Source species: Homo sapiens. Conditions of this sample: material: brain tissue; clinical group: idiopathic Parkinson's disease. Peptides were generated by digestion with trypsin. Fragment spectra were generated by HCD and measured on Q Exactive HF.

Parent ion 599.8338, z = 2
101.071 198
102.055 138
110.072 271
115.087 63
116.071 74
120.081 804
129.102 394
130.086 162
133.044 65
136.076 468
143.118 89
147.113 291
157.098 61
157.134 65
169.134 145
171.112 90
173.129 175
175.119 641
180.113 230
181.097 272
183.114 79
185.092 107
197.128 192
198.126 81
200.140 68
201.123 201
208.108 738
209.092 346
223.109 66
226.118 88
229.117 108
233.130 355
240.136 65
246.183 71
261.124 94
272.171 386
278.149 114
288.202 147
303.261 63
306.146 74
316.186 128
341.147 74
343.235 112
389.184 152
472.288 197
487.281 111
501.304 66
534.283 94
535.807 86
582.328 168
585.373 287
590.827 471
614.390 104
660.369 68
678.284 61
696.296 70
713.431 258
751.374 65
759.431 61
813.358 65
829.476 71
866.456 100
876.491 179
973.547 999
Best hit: QPPYQLRPSL
Assignment confidence: 99%
Chemical formula: C55H87N15O15
Theoretical neutral mass: 1197.6506 Da
Precursor mass error: +2.0 ppm
Intensity explained: 48%
Precursor neutral mass: 1197.653 Da
Peak annotations:
y3	316.19
y4	472.29
y5	585.37
y6	713.43
y7	876.49
y8	973.55
y8 2+	487.28
y9 2+	535.81
b2	226.12
b9 2+	534.28
y2-H2O	201.12
b2-H2O	208.11
b2-NH3	209.09
b3-NH3	306.15
b7-NH3	866.46
a1	101.07
a2	198.13
precursor-H2O 2+	590.83
PS-CO internal	157.10
PS internal	185.09
PY-CO internal	233.13
PY internal	261.12
PYQ internal	389.18
Imm-Y	136.08